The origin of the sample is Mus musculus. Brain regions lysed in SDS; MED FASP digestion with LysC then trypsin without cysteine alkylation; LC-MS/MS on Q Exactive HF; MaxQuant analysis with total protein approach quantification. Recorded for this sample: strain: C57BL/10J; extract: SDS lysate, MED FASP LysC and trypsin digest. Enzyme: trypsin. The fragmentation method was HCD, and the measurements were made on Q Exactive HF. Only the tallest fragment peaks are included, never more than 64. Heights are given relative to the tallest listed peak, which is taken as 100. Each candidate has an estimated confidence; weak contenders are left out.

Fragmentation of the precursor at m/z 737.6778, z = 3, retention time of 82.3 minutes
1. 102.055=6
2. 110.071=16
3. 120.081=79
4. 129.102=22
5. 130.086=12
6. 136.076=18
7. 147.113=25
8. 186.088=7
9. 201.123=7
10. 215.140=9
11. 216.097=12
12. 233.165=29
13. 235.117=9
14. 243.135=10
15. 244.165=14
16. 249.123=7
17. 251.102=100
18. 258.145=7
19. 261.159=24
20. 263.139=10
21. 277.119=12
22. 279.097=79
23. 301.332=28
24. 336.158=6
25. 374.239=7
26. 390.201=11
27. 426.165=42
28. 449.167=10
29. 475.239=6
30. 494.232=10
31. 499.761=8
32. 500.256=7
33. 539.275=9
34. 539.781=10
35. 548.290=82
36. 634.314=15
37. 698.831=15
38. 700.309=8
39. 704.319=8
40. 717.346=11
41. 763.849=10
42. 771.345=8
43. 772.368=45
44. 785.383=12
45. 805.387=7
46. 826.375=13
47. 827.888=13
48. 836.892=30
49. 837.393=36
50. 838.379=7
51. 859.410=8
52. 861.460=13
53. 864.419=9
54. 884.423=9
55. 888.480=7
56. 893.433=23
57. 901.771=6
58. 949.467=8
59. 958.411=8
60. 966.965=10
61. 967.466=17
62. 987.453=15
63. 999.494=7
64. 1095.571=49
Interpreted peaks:
  102.055 imm(E)
  110.071 imm(H)
  120.081 imm(F)
  129.102 y1-H2O
  130.086 y1-NH3
  136.076 imm(Y)
  147.113 y1
  215.140 internal LE-CO
  233.165 internal FL-CO
  235.117 internal PH
  243.135 internal LE
  249.123 internal EF-CO
  251.102 a2
  258.145 y2-NH3
  261.159 internal FL
  277.119 internal EF
  279.097 b2
  374.239 y3
  390.201 internal FLE
  426.165 b3
  449.167 internal FEGD
  499.761 y8++
  539.781 y9-NH3++
  548.290 y9++
  634.314 y11++
  698.831 y12++
  763.849 y13-NH3++
  772.368 y13++
  827.888 y14-H2O++
  836.892 y14++
  837.393 y14++ M+1
  861.460 y7
  884.423 y15-H2O++
  893.433 y15++
  966.965 y16++
  967.466 y16++ M+1
  1095.571 y9
Rank 1: DYFLEFEGDPHCLRDVQK (prob. 0.99)
Molecular formula: C99H143N25O31S; Mass error: +0.6 ppm; Bonds covered: 11 of 17; Stretches of unproven order: D1-Y2, G8-D9, C12-D15, V16-Q17